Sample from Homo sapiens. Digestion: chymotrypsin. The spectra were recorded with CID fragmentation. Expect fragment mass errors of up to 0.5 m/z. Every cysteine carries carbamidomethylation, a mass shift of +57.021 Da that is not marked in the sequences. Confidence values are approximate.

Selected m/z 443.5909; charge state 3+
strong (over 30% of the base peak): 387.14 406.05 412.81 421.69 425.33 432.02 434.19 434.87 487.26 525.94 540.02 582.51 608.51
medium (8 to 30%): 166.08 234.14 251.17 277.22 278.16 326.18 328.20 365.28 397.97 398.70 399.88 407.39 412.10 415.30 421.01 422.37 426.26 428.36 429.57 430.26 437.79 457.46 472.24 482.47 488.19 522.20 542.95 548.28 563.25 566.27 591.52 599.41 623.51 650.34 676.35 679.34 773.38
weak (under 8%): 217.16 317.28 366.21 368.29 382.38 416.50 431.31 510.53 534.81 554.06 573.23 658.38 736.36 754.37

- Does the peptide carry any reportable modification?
  No, nothing to report.

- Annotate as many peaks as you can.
  166.08 is y1 +F | 407.39 is y3 +KI | 522.20 is y4 +D | 650.34 is y5 +K | 326.18 is y5(2+) | 382.38 is y6(2+) +L | 482.47 is y8(2+) +SL | 540.02 is y9(2+) +D | 608.51 is y10(2+) +H | 406.05 is y10(3+) | 251.17 is b2 +LH | 566.27 is b5 +DSL | 679.34 is b6 +L | 525.94 is b9(2+) +KDK | 582.51 is b10(2+) +I | 437.79 is parent-H2O(3+)

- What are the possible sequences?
  LHDSLLKDKIF [99%]